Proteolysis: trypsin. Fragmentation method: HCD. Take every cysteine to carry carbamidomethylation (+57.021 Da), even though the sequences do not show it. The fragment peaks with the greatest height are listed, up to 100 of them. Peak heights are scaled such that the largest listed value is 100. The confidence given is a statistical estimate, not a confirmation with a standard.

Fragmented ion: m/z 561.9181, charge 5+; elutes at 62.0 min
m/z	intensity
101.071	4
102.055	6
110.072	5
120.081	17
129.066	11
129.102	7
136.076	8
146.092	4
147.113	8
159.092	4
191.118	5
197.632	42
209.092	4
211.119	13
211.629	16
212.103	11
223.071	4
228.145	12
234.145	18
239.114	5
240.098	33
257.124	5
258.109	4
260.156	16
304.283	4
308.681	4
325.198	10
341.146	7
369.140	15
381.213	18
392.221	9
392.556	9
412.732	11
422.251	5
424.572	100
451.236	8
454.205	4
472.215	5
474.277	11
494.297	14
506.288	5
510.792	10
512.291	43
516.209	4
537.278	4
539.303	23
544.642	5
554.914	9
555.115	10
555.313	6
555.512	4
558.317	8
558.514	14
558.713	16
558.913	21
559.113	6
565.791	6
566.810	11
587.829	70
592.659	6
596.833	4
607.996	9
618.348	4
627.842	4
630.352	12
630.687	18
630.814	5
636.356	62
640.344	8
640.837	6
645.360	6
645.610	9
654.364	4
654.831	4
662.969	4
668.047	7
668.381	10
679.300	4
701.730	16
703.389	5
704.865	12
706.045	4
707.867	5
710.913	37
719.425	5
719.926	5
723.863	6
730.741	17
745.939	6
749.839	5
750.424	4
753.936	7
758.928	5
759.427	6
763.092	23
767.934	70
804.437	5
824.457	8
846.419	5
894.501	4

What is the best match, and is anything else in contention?
ARPPPPSTLLRPHNPPGPVPMAPRPR (confidence 99%)

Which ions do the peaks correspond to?
824.457,y7+
412.732,y7++
510.792,y9++
539.303,y10++
587.829,y11++
392.221,y11+++
636.356,y12++
424.572,y12+++
592.659,y16+++
630.352,y17+++
668.047,y18+++
701.730,y19+++
730.741,y20+++
763.092,y21+++
228.145,b2+
325.198,b3+
422.251,b4+
211.629,b4++
260.156,b5++
308.681,b6++
703.389,b7+
804.437,b8+
710.913,b13++
474.277,b13+++
767.934,b14++
512.291,b14+++
544.642,b15+++
627.842,y12-NH3++
211.119,b2-NH3+
758.928,b14-H2O++
759.427,b14-NH3++
558.317,prec-H2O^5
558.514,prec-NH3^5
212.103,internal NP
110.072,immonium H
392.556,y11+++ 13C
558.713,prec-NH3^5 13C
558.913,prec-NH3^5 13C2
559.113,prec-NH3^5 13C3
630.687,y17+++ 13C
668.381,y18+++ 13C

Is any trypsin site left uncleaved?
No site was missed.